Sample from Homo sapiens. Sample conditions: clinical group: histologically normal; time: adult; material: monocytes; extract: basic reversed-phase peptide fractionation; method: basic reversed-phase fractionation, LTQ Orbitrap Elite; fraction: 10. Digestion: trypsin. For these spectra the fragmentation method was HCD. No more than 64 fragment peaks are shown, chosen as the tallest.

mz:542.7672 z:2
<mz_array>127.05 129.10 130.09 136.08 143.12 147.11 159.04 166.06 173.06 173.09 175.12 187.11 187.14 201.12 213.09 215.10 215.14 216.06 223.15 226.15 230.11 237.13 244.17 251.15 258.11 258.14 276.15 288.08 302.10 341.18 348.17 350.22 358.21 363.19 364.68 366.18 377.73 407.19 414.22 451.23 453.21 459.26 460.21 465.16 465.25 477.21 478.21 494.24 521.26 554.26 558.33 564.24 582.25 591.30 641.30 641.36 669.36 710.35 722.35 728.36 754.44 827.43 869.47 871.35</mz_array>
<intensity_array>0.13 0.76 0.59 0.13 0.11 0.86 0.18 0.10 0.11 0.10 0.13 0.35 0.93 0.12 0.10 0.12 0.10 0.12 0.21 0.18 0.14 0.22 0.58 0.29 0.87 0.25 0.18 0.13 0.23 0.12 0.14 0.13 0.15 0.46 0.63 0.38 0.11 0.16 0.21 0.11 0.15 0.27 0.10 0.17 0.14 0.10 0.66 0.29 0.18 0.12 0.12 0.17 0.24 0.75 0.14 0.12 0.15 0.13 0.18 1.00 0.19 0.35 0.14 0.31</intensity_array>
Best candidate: [Carbamyl]-DVVHLDSEK, probability 0.99
Modified residues: carbamylation on the N-terminus; Monoisotopic mass: 1083.5197 Da; Mass error: +0.2 ppm; Matched intensity: 59%; Observed mass: 1083.520 Da; Order taken from the database: none
Interpreted peaks: 129.10: y(1)-H2O, 130.09: y(1)-NH3, 147.11: y(1), 159.04: b(1), 223.15: internal-HL-CO, 230.11: a(2), 237.13: internal-VH, 251.15: internal-HL, 258.11: b(2), 258.14: y(2)-H2O, 276.15: y(2), 350.22: internal-VHL, 363.19: y(3), 364.68: y(6)^2+, 366.18: internal-HLD, 414.22: y(7)^2+, 453.21: internal-HLDS, 460.21: y(4)-H2O, 465.25: internal-VHLD, 478.21: y(4), 494.24: b(4), 591.30: y(5), 710.35: y(6)-H2O, 722.35: b(6), 728.36: y(6), 827.43: y(7)